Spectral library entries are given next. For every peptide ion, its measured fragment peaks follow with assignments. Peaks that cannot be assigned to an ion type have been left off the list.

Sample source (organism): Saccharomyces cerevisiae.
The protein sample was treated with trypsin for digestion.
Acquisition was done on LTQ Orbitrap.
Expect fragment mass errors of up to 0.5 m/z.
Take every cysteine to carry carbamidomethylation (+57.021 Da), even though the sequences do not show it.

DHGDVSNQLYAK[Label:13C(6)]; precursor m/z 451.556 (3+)
292.21 (15.1) <b(3)-H2O>
297.16 (19.3) <b(6)-H2O++>
306.07 (29.8) <b(6)++>
363.12 (49.1) <b(7)++>
371.65 (51.4) <y(6)++>
415.22 (34.3) <y(7)++>
427.35 (100.0) <b(8)++>
500.38 (75.9) <y(4)>
524.29 (52.4) <b(5)>
593.25 (7.6) <b(6)-H2O>
611.27 (42.0) <b(6)>
628.49 (42.1) <y(5)>
725.46 (18.4) <y(6)-NH3 or b(7)>
742.61 (28.4) <y(6)>
853.53 (9.1) <b(8)>
Posterior probability: 99%